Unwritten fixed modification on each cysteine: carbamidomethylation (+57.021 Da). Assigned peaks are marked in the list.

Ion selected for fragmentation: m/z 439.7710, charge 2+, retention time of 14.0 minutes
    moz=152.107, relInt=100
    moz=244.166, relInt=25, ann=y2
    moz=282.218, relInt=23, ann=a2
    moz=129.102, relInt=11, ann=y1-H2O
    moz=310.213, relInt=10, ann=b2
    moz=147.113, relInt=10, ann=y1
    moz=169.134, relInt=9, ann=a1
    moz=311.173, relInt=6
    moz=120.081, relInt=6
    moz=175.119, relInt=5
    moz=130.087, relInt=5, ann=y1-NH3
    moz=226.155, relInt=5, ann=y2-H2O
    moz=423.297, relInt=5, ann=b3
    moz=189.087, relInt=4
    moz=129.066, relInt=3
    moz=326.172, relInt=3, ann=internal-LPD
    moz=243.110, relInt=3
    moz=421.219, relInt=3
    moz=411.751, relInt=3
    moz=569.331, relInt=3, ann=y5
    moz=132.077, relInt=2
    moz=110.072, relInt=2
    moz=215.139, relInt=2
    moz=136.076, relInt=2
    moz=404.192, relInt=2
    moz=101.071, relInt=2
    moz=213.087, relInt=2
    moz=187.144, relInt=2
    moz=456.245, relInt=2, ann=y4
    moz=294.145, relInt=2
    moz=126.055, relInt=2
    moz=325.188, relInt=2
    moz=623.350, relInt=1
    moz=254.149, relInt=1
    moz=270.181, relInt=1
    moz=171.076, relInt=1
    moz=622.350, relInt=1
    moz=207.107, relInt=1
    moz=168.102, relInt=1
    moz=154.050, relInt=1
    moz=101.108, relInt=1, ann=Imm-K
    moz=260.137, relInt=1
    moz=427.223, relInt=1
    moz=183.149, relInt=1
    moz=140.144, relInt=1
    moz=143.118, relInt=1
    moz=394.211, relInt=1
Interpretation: K[+68.0262]ILPDPK
Assignment confidence: 98%
PTMs: crotonylation on K1 | Formula: C42H71N9O11 | Monoisotopic mass: 877.5273 Da | Precursor error: +0.2 ppm | Share of listed intensity explained: 39% | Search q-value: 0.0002 | Neutral mass: 877.527 Da | Stretches of unproven order: K1-I2, P4-D5

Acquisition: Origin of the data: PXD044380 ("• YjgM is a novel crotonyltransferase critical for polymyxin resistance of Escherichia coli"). Derived from Escherichia coli. Proteins were cut into peptides with trypsin. Instrument: Q Exactive (fragmentation by HCD).